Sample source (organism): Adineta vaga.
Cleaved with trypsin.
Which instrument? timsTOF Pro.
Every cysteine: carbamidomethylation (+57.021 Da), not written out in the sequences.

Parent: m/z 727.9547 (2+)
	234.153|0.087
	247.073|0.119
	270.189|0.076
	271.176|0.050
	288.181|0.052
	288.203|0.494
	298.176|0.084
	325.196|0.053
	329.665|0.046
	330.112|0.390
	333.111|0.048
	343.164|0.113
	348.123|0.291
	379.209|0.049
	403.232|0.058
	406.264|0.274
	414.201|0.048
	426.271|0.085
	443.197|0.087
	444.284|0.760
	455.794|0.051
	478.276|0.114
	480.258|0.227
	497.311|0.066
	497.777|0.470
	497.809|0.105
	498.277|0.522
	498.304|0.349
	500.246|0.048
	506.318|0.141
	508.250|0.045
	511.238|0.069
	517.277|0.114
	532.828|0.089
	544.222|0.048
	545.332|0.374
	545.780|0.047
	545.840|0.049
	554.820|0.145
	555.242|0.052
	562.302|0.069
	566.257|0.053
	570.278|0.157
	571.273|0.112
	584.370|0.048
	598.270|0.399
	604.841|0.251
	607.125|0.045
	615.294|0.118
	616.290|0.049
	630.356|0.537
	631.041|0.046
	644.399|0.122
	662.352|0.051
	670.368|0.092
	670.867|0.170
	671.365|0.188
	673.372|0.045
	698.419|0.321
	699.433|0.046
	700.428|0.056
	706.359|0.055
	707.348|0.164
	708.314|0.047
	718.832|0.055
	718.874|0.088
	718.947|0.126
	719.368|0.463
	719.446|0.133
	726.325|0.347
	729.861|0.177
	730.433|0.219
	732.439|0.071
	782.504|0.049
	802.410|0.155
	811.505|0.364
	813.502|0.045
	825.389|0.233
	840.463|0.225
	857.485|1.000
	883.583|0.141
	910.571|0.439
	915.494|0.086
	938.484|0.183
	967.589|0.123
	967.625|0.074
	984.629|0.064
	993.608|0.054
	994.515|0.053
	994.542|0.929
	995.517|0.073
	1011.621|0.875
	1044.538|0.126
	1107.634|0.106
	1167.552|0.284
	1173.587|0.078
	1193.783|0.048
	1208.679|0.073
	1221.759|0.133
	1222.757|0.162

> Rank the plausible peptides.
IRVESLLVTPISK (99%)

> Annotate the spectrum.
b2+ 270.189, VTP internal 298.176, y4-H2O+ 426.271, y4+ 444.284, b8++ 455.794, b9-H2O++ 497.311, b4+ 498.304, b9++ 506.318, y5+ 545.332, b10-H2O++ 545.840, y6+ 644.399, b6+ 698.419, precursor-H2O++ 718.947, precursor-NH3++ 719.446, b7+ 811.505, b8+ 910.571, b9-H2O+ 993.608, b9+ 1011.621, b11+ 1221.759, b11+ isotope 1222.757
Probably co-isolated: DMTIHQVLNDIR (2+, m/z 727.88): y2+ 288.203, b3+ 348.123, y3+ 403.232, y4+ 517.277, b5+ 598.270, y5+ 630.356, b6+ 726.325, b7+ 825.389, y7+ 857.485, b8+ 938.484, y8+ 994.542, y9+ 1107.634, b10+ 1167.552, y10+ 1208.679